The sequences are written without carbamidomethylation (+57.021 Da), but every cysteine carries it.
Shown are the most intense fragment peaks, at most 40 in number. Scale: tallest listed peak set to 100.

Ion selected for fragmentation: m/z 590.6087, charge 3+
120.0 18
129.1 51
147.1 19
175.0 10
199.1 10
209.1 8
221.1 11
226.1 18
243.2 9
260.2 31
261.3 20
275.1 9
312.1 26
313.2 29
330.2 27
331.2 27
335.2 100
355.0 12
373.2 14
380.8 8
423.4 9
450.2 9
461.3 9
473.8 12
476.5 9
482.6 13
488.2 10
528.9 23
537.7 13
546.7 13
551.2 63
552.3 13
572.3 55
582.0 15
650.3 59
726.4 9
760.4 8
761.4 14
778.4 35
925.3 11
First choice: DKEDKQTFQVTDCR (secure)
Formula: C72H116N22O28S; Calculated monoisotopic mass: 1768.8050 Da; Cleavages seen: 9 of 13; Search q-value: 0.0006
Fragment assignments:
- y1 +R, 175.0
- y2 +C, 335.2
- y3 +D, 450.2
- y4 +T, 551.2
- y5 +V, 650.3
- y6 +Q, 778.4
- b3 +DKE, 373.2
- b4 +D, 488.2
- b7^2 +KQT, 423.4
- y6-H2O, 760.4
- y6-NH3, 761.4
- b2-H2O, 226.1
- b6-H2O, 726.4
- immonium F, 120.0
- y4 isotope, 552.3

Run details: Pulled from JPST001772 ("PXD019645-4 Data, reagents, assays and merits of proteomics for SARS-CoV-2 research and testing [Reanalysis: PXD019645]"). Digestion enzyme: trypsin. Measurements were performed with Orbitrap Fusion Lumos as the instrument. Fragments were measured at unit resolution, so match them within 0.5 m/z.